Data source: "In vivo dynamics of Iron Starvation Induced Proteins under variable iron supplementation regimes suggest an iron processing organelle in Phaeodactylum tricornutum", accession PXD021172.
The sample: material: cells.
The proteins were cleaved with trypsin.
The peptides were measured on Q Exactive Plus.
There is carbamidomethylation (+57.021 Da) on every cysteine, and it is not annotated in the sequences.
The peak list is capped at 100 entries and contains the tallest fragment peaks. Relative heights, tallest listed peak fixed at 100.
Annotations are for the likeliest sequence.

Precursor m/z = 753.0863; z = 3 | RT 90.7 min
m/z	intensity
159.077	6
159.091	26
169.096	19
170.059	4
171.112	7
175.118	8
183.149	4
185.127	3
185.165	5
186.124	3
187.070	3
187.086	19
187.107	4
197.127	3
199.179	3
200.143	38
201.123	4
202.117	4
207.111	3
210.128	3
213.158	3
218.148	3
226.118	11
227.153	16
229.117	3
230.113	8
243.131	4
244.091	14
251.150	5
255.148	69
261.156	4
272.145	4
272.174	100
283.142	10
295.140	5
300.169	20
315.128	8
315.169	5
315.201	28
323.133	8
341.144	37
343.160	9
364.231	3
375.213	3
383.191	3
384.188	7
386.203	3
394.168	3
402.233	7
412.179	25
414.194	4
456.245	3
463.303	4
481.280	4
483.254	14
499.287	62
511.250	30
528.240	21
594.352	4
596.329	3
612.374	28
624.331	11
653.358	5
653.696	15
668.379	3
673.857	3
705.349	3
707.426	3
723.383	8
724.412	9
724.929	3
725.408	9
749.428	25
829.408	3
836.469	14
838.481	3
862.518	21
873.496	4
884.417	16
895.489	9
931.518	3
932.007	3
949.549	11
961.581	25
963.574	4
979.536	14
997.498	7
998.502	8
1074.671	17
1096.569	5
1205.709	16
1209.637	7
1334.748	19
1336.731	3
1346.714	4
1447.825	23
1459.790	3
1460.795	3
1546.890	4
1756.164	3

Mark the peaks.
218.148 is y_2 +AK | 315.201 is y_3 +P | 402.233 is y_4 +S | 499.287 is y_5 +P | 612.374 is y_6 +L | 749.428 is y_7 +H | 375.213 is y_7++ | 862.518 is y_8 +L | 961.581 is y_9 +V | 1074.671 is y_10 +I | 1205.709 is y_11 +M | 1334.748 is y_12 +E | 1447.825 is y_13 +L | 724.412 is y_13++ | 1546.890 is y_14 +V | 895.489 is y_17++ +GDA | 979.536 is y_19++ +PA | 653.358 is y_19+++ | 300.169 is b_2 +WL | 201.123 is y_2-NH3 | 481.280 is y_5-H2O | 594.352 is y_6-H2O | 272.174 is a_2 | 159.077 is int. DA-CO | 169.096 is int. PA | 171.112 is int. AV | 185.165 is int. VL-CO | 187.070 is int. DA | 213.158 is int. VL | 226.118 is int. PAG | 243.131 is int. LE | 244.091 is int. AGD | 251.150 is int. LH | 315.128 is int. AGDA | 341.144 is int. PAGD | 343.160 is int. GDAV | 364.231 is int. LHL | 412.179 is int. PAGDA | 463.303 is int. IVLH | 511.250 is int. PAGDAV | 159.091 is immonium W

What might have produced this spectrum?
WLPAGDAVLEMIVLHLPSPAK, probability 99%